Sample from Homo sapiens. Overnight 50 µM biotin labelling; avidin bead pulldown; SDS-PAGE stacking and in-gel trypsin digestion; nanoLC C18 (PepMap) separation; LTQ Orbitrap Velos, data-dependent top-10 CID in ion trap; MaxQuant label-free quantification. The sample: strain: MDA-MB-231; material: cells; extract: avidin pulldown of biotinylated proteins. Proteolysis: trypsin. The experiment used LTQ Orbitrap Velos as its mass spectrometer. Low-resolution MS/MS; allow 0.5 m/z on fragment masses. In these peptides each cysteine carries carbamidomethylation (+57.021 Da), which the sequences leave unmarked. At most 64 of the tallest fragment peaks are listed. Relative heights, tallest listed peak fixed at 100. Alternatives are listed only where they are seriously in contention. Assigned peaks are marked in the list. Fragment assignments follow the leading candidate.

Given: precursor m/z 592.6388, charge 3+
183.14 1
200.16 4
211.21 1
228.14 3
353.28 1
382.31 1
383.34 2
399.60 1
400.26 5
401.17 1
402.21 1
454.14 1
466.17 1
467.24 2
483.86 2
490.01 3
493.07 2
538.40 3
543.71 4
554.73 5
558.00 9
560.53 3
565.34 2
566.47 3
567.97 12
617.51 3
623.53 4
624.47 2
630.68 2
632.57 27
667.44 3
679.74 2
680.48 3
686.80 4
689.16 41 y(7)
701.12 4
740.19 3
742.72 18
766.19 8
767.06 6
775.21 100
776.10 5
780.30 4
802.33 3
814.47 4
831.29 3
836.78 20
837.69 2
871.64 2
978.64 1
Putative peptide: QPRPQPAQALSQTEAGP - 90%
PTMs: none | Precursor error: -0.9 ppm | Explained intensity: 12% | Bond coverage: 1 of 16 | Protein match: Isoform 2 of SH3 domain-binding protein 2 (SH3BP2, P78314-2) | Residues: 81-97 | Organism: Homo sapiens | Measured neutral mass: 1774.895 Da